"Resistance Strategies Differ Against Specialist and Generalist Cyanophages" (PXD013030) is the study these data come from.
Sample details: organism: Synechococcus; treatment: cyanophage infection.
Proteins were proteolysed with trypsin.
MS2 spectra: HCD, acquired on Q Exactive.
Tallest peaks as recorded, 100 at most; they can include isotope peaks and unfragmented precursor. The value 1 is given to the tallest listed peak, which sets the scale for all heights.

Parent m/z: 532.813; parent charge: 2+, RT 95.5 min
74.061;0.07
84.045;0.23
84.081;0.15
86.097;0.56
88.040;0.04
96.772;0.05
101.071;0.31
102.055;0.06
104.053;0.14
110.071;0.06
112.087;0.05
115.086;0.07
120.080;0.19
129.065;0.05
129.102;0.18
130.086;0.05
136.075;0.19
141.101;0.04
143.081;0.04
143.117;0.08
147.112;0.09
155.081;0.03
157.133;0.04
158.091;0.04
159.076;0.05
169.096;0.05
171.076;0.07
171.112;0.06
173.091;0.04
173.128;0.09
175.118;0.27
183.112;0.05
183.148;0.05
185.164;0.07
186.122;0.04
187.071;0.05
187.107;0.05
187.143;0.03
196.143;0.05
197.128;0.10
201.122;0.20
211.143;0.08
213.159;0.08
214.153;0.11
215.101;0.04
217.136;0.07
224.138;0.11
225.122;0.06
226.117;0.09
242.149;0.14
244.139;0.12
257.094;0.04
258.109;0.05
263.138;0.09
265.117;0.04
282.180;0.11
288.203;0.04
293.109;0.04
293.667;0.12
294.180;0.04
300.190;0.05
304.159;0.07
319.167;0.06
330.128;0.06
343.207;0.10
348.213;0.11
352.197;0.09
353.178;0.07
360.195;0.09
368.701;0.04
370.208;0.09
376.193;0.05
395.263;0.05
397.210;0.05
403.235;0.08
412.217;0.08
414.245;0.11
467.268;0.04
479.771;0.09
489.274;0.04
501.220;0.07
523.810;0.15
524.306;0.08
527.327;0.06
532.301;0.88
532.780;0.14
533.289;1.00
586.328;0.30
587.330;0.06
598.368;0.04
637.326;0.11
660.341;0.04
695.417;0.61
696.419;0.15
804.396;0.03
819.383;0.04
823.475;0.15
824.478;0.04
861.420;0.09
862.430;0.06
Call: QLQPALAPAR
P(correct): 0.99
Modifications: none
Molecular formula: C47H81N15O13
Explained intensity: 34%
Bond coverage: 7 of 9
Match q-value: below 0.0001
Observed mass: 1063.611 Da
Residues the ladder does not order: Q1-L2, P8-A9
Marked peaks: 175.12 is y1 +R; 343.21 is y3 +PA; 414.25 is y4 +A; 527.33 is y5 +L; 598.37 is y6 +A; 695.42 is y7 +P; 348.21 is y7²⁺; 823.48 is y8 +Q; 242.15 is b2 +QL; 370.21 is b3 +Q; 158.09 is y1-NH3; 224.14 is b2-H2O; 225.12 is b2-NH3; 352.20 is b3-H2O; 353.18 is b3-NH3; 101.07 is a1; 214.15 is a2; 523.81 is p-H2O²⁺; 282.18 is int PAL; 84.05 is imm(Q-NH3); 86.10 is imm(L/I); 112.09 is imm(R-NH3); 696.42 is y7 13C; 824.48 is y8 13C